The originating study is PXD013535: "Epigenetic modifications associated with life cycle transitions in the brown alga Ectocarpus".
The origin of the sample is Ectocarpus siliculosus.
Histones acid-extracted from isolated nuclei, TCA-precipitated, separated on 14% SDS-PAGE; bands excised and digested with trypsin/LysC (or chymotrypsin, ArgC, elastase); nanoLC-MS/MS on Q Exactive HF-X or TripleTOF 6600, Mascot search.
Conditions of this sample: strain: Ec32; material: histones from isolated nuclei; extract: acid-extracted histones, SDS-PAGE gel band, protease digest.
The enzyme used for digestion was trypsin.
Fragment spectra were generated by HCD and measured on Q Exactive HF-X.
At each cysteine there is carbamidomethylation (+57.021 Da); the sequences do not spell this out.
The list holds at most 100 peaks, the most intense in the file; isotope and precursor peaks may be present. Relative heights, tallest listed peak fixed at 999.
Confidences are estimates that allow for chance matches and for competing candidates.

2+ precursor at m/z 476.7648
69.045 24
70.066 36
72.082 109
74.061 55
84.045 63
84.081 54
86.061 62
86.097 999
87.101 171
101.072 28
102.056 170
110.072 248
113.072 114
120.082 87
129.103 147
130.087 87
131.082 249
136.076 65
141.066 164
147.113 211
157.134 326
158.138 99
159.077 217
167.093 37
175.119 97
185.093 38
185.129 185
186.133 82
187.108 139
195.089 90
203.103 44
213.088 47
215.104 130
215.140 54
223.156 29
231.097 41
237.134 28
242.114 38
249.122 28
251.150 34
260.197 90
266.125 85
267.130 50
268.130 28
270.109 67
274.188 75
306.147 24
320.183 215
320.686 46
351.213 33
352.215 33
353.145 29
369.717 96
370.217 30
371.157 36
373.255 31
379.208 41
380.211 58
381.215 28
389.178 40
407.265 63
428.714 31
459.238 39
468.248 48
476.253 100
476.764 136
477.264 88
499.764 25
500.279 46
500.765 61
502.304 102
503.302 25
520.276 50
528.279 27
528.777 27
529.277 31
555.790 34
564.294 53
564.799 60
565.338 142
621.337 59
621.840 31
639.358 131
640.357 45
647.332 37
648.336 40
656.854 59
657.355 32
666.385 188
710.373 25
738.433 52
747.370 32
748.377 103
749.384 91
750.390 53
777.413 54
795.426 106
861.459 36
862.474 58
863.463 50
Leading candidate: DVVHEVVR
Probability: 0.99
Molecular formula: C41H69N13O13
Error: +1.3 ppm
Explained intensity: 24%
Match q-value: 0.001
Protein match: Large ribosomal subunit protein uL4m (Esi_0113_0023, D8LD33)
Order not fixed by the main ion series: D1-V2
Peaks accounted for: y1 (175.12), y2 (274.19), y3 (373.26), y4 (502.30), y5 (639.36), y5^2 (320.18), y6 (738.43), y6^2 (369.72), b2 (215.10), a2 (187.11), prec-NH3^2 (468.25), prec^2 (476.76), imm V (72.08), imm E-H2O (84.05), imm E (102.06), imm H (110.07), y5^2+i (320.69), y6^2+i (370.22), prec^2+i (477.26), y5+i (640.36)
Probably co-isolated: GTETGTFIK, charge 2, m/z 477.25; its peaks: y1 (147.11), b2 (159.08), y2 (260.20), y3 (407.27), y5 (565.34), y6 (666.39), y7 (795.43)